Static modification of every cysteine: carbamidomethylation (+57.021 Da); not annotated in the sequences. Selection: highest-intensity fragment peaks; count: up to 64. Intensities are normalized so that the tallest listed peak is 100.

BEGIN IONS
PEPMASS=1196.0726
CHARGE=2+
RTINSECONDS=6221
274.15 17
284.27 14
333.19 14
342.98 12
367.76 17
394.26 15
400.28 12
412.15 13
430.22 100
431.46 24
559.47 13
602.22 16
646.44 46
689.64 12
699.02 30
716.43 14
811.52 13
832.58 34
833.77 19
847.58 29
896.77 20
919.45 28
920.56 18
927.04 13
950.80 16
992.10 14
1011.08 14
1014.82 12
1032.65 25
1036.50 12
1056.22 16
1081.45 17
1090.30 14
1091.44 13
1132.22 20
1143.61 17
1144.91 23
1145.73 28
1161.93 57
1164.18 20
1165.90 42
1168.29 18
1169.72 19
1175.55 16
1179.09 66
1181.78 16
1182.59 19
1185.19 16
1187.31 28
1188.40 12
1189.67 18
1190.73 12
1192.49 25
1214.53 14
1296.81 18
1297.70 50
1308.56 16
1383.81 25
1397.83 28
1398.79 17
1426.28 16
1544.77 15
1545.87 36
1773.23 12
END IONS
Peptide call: SDASGTTNIFTTYLSSVSEPWK
Estimated probability: 99%
Close rivals: n/a
Bonds covered: 10 of 21
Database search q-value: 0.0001
Fragment matches: 430.22 -> y3 | 559.47 -> y4 | 646.44 -> y5 | 832.58 -> y7 | 919.45 -> y8 | 1032.65 -> y9 | 1296.81 -> y11 | 1397.83 -> y12 | 1544.77 -> y13 | 274.15 -> b3 | 847.58 -> b9 | 400.28 -> b5-H2O | 602.22 -> b7-H2O | 716.43 -> b8-H2O | 333.19 -> y2 or a4 | 1187.31 -> p-H2O++ | 833.77 -> y7 isotope | 920.56 -> y8 isotope | 1398.79 -> y12 isotope

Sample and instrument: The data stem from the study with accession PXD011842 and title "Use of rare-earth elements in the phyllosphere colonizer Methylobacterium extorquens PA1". The sample comes from Methylorubrum extorquens PA1. The sample: strain: PA1; material: bacterial cells; setting: in planta (Arabidopsis thaliana phyllosphere). The sample was digested using trypsin. Spectra were recorded on Orbitrap Fusion using HCD fragmentation. Fragment tolerance: 0.5 m/z.